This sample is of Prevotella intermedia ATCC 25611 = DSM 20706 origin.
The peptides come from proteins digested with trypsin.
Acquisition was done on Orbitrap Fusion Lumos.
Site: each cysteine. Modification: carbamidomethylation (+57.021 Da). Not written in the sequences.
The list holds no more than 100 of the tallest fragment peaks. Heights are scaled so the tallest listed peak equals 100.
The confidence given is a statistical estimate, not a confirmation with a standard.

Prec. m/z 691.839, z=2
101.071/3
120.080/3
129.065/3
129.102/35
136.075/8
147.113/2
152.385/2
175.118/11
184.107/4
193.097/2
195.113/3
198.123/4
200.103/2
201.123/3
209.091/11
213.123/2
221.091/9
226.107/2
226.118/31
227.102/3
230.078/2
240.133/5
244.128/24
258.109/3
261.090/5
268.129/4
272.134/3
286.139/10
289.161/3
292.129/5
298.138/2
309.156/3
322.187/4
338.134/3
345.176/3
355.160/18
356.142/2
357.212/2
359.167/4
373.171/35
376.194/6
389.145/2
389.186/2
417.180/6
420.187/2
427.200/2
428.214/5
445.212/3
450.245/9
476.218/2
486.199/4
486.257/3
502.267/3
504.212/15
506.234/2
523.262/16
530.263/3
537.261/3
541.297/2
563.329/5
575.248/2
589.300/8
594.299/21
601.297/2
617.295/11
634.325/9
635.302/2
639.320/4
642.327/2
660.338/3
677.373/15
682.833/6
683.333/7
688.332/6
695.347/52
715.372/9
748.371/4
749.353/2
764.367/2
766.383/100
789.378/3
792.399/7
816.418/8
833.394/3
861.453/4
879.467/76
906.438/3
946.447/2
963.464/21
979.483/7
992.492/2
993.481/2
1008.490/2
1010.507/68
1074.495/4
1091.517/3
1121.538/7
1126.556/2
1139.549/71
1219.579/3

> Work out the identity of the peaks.
120.080,immonium F
175.118,y1
226.118,b2-H2O
227.102,b2-NH3
244.128,b2
261.090,int. EM
272.134,y2-NH3
289.161,y2
345.176,a3
355.160,b3-H2O
356.142,b3-NH3
357.212,int. LATA
359.167,y3-NH3
373.171,b3
376.194,y3
389.186,int. KEM
420.187,int. AFSN
445.212,int. EMLA
476.218,a4
486.199,b4-H2O
502.267,int. KEML
504.212,b4
506.234,y4-NH3
523.262,y4
589.300,a5
594.299,y5
617.295,b5
634.325,y11 2+
660.338,a6
682.833,p-H2O 2+
683.333,p-H2O 2+ iso1
688.332,b6
695.347,y6
748.371,y7-H2O
749.353,y7-NH3
766.383,y7
789.378,b7
861.453,y8-H2O
879.467,y8
992.492,y9-H2O
993.481,y9-NH3
1010.507,y9
1121.538,y10-H2O
1139.549,y10

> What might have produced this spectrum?
DKEMLATAFSNR - 0.99
Apparently also in the isolation window: AGEFYTPQEVSR [z=2] - b2 129.065, b3 258.109, y6 715.372, y7 816.418, y8 979.483, y9 1126.556